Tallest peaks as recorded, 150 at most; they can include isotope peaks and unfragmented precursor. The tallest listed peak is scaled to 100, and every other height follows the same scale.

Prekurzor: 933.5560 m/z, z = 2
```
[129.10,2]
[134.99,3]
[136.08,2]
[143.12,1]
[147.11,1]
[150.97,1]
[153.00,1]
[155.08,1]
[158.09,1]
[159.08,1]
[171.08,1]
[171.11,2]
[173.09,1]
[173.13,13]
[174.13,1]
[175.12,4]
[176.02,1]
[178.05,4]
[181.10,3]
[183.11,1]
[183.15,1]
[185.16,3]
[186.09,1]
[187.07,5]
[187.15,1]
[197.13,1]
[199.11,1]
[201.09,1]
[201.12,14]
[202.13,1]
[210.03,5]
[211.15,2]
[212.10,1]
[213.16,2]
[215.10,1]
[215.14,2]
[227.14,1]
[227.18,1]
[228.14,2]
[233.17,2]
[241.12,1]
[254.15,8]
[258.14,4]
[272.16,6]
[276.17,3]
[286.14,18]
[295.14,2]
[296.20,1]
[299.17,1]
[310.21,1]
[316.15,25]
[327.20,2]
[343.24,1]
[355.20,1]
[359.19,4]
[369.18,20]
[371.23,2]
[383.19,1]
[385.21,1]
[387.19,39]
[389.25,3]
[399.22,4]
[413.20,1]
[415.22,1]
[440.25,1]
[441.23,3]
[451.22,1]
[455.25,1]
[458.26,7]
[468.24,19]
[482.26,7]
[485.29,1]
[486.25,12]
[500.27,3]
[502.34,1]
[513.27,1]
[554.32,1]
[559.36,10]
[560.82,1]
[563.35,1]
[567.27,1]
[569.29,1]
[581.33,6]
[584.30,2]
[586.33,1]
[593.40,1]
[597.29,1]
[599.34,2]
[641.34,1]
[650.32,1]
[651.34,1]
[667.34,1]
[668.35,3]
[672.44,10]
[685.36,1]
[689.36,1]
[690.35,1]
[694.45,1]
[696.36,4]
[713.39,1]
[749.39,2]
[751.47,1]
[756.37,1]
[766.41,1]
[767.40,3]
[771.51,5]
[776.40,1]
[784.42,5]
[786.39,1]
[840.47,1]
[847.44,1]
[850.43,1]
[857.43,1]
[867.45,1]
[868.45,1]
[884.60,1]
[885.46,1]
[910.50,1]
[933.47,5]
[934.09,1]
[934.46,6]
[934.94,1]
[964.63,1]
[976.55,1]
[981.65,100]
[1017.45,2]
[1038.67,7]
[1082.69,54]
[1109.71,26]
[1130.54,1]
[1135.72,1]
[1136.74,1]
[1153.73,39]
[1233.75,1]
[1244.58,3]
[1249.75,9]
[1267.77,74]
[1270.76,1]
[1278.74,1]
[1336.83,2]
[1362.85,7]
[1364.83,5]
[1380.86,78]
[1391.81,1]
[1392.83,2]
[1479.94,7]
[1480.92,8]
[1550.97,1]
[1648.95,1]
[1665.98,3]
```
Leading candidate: TVDAVLNATPIVLGLITR 99%
PTMs: none
Calculated mass: 1865.0986 Da
Error: -0.6 ppm
Explained intensity: 79%
Bonds covered: 16 of 17
Precursor neutral mass: 1865.097 Da
Residues the ladder does not order: T1-V2
Marked peaks:
981.65 y9
1380.86 y13
1267.77 y12
1082.69 y10
387.19 b4
1153.73 y11
316.15 b3
369.18 b4-H2O
468.24 b5-H2O
286.14 int VDA
201.12 b2
173.13 a2
486.25 b5
559.36 y5
672.44 y6
1249.75 y12-H2O
458.26 a5
1362.85 y13-H2O
1479.94 y14
581.33 b6-H2O
784.42 b8
187.07 int DA
771.51 y7
359.19 a4
696.36 b7-NH3
175.12 y1
399.22 int DAVL
389.25 y3
276.17 y2
767.40 b8-NH3
181.10 int TP-H2O
1665.98 y16
185.16 int VL-CO
171.11 int AV
228.14 int LN
327.20 int VLN
213.16 int VL
211.15 int PI
215.14 int IT
599.34 b6
183.11 b2-H2O
310.21 int PIV
1135.72 y11-H2O
159.08 int DA-CO
197.13 int IT-H2O
385.21 int VDAV
299.17 int LNA
173.09 int AT
174.13 a2+i
964.63 y9-NH3
199.11 int TP
183.15 int PI-CO
1550.97 y15
868.45 b9-NH3
884.60 y8
186.09 int NA
202.13 b2+i
593.40 int PIVLGL
766.41 b8-H2O
215.10 int VD
158.09 y1-NH3
187.15 int IT-CO
227.18 int LI
143.12 int AV-CO
155.08 int AT-H2O
885.46 b9
867.45 b9-H2O
502.34 y4
713.39 b7

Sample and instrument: The study's record names Chlamydomonas reinhardtii and Saccharomyces cerevisiae. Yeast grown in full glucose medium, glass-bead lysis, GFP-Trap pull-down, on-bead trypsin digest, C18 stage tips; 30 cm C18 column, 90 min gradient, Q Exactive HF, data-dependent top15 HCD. Sample details: material: cell lysate; medium: full medium with 2% glucose; extract: GFP-Trap co-immunoprecipitation, on-bead tryptic digest. The peptides result from digestion with trypsin. Run on Q Exactive HF. Fragment peaks have been charge-reduced to 1+ wherever their charge could be determined.